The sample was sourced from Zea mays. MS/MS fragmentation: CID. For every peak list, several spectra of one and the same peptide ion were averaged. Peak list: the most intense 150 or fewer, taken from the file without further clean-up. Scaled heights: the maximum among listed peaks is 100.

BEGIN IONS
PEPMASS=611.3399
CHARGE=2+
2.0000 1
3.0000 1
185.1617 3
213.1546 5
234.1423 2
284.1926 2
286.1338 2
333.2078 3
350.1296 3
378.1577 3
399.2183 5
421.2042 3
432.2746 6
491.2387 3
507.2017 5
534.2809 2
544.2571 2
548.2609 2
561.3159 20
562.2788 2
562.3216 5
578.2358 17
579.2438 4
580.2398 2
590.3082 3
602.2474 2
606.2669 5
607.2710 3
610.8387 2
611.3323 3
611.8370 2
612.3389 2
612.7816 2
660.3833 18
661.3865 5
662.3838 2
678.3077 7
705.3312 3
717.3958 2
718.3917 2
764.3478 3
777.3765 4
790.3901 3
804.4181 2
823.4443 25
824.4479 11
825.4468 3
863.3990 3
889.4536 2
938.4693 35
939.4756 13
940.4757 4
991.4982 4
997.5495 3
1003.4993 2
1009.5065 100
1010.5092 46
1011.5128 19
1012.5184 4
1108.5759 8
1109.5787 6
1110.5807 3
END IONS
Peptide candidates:
1. LVADYVEVVSK (confidence 99%)
Theoretical neutral mass: 1220.6653 Da
Explained intensity: 84%
Cleavages seen: 9 of 10
Stretches of unproven order: S10-K11
Interpreted peaks:
234.1423: y(2) +SK
333.2078: y(3) +V
432.2746: y(4) +V
561.3159: y(5) +E
660.3833: y(6) +V
823.4443: y(7) +Y
938.4693: y(8) +D
1009.5065: y(9) +A
1108.5759: y(10) +V
213.1546: b(2) +LV
284.1926: b(3) +A
399.2183: b(4) +D
562.2788: b(5) +Y
790.3901: b(7) +VE
889.4536: b(8) +V
991.4982: y(9)-H2O
185.1617: a(2)
534.2809: a(5)
611.3323: precursor++
286.1338: internal-VAD
350.1296: internal-ADY
378.1577: internal-DYV
491.2387: internal-YVEV
507.2017: internal-DYVE
562.3216: y(5) iso1
611.8370: precursor++ iso1
612.3389: precursor++ iso2
661.3865: y(6) iso1
662.3838: y(6) iso2
824.4479: y(7) iso1
825.4468: y(7) iso2
939.4756: y(8) iso1
940.4757: y(8) iso2
1010.5092: y(9) iso1
1011.5128: y(9) iso2
1012.5184: y(9) iso3
1109.5787: y(10) iso1
1110.5807: y(10) iso2